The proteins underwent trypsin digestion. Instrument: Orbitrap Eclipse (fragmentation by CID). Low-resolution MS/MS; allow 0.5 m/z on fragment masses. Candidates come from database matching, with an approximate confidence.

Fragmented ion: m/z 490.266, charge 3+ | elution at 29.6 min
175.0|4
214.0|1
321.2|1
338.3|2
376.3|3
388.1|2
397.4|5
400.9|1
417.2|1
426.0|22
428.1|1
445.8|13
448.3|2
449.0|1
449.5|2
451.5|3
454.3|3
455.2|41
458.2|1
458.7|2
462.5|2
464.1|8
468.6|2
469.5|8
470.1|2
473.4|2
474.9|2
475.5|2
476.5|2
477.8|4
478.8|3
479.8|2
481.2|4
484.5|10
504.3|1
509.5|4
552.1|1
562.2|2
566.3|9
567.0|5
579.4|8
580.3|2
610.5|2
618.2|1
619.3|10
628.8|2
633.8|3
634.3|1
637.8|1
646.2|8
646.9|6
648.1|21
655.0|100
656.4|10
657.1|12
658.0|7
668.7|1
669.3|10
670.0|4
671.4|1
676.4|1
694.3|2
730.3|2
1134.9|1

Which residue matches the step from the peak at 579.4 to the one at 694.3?
The peaks are 114.9 apart, matching aspartate (D) with residue mass 115.0.

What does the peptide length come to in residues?
Number of residues: 9.

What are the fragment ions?
y1 +R at 175.0; y2 +Y at 338.3; y4 +QI at 579.4; y5 +D at 694.3; y6++ +R at 426.0; b1 +[TMTpro]-A at 376.3; b3 +QD at 619.3; b4++ +R at 388.1; b5++ +D at 445.8; b7++ +QI at 566.3; b8++ +Y at 648.1; precursor-H2O+++ at 484.5; y4 isotope at 580.3

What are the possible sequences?
[TMTpro]-AQDRDQIYR
Probability correct: 99%
Other contenders: none close

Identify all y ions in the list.
y1, y2, y4, y5 and y6.

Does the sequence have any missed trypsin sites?
Count: 1. Location: after R4.

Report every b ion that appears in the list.
b1, b3, b4, b5, b7 and b8.